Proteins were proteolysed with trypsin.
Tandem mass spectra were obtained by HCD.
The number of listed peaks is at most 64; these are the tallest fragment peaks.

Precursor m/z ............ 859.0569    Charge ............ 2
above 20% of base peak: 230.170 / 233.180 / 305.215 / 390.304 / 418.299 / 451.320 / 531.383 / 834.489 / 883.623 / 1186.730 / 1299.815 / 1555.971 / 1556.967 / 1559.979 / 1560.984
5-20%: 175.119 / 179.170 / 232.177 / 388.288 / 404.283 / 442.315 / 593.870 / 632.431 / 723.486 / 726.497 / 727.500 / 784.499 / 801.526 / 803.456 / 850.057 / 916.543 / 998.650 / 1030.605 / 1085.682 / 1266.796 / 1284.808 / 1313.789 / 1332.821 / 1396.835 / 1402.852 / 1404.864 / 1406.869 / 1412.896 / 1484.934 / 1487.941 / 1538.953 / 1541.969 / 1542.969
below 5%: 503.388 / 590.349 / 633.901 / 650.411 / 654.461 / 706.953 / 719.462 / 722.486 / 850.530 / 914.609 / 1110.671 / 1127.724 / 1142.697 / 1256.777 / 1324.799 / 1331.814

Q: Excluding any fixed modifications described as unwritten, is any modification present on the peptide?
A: Yes, this peptide carries a TMTpro tag on the N-terminus, a TMTpro tag on K6 and a TMTpro tag on K7.

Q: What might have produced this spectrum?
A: {"[TMTpro]-LITSDK[TMTpro]K[TMTpro]": 0.99}

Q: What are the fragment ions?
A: b(1) at 418.30; y(2) at 883.62; cleaved tag at 305.22; b(5) at 834.49; b(2) at 531.38; y(5) at 1186.73; y(6) at 1299.82; y(1) at 451.32; a(1) at 390.30; y(4) at 1085.68; b(3) at 632.43; b(6) at 1266.80; y(3) at 998.65; prec-H2O++ at 850.06; y(5)++ at 593.87; b(4) at 719.46; y(6)++ at 650.41; a(2) at 503.39; b(6)++ at 633.90